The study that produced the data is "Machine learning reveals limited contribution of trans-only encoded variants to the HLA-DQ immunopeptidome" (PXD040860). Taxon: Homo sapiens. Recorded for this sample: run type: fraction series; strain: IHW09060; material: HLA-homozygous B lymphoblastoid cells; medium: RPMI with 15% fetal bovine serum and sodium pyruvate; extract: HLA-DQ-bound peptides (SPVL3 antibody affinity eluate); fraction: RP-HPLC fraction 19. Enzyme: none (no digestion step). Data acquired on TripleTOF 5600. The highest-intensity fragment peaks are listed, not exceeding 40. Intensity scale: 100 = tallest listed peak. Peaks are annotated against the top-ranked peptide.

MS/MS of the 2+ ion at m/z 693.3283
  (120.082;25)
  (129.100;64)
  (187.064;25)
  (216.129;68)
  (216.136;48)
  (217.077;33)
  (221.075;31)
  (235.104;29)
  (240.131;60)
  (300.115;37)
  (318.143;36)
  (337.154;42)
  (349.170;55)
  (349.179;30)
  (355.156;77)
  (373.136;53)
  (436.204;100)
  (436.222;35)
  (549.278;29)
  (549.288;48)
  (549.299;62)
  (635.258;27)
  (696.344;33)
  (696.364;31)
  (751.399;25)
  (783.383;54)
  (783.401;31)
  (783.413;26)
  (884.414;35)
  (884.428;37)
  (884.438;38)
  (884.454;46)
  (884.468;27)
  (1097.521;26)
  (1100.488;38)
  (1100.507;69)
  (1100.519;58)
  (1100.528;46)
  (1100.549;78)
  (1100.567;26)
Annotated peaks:
mz,ion
221.075,y2 +SD
349.170,y3 +K
436.204,y4 +S
549.288,y5 +L
696.364,y6 +F
783.383,y7 +S
884.438,y8 +T
1100.507,y10 +SE
355.156,b4-H2O
120.082,imm. F
Possible peptides:
- EGVSETSFLSKSD | confident, 99%
Modified residues: none
Precursor error: +4.5 ppm
Matched intensity: 30%
Bonds covered: 8 of 12